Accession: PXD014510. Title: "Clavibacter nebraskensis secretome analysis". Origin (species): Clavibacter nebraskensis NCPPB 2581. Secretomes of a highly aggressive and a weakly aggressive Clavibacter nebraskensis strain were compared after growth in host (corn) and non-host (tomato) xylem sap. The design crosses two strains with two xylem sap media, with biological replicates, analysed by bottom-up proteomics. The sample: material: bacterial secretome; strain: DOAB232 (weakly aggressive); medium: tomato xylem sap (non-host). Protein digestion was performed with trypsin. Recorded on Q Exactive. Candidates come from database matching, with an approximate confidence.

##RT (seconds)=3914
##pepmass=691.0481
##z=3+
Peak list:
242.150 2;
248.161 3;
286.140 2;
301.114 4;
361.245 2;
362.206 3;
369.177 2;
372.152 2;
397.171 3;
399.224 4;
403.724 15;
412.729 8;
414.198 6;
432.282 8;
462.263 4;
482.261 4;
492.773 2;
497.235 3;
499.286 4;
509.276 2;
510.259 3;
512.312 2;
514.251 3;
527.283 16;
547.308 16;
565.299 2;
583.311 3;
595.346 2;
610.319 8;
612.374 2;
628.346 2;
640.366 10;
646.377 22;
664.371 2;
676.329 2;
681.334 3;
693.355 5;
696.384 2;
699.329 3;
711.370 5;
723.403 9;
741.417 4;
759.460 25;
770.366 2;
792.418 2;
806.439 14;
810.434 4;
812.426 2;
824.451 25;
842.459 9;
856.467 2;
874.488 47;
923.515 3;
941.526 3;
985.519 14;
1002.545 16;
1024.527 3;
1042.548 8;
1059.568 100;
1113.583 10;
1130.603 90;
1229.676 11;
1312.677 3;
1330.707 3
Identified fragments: b(2) at 242.150, y(2) at 248.161, internal GDI at 286.140, internal QGD at 301.114, y(3) at 361.245, internal AGQD at 372.152, b(4)-NH3 at 397.171, internal GDII at 399.224, b(4) at 414.198, y(4) at 432.282, y(9)-H2O²⁺ at 492.773, a(5) at 499.286, b(5)-H2O at 509.276, b(5)-NH3 at 510.259, b(5) at 527.283, y(5) at 547.308, a(6) at 612.374, b(6) at 640.366, y(6) at 646.377, b(7)-H2O at 723.403, b(7) at 741.417, y(7) at 759.460, b(8)-H2O at 824.451, b(8) at 842.459, y(8) at 874.488, b(9)-H2O at 923.515, b(9) at 941.526, y(9)-NH3 at 985.519, y(9) at 1002.545, y(10)-NH3 at 1042.548, y(10) at 1059.568, y(11)-NH3 at 1113.583, y(11) at 1130.603, y(12) at 1229.676, b(13) at 1312.677
First choice: IQGDIITTVAGQDLVDALTK
ID confidence: confident
Next best: none
Modifications: none | Precursor error: +0.8 ppm | Intensity explained: 81% | Backbone bonds with an ion: 16 of 19 | Protein: Thioredoxin-like fold domain-containing protein (CMN_00570, A0AAI8ZGI9) | Observed mass: 2070.122 Da | Order not shown by the fragments: I1-Q2, G3-D4, T19-K20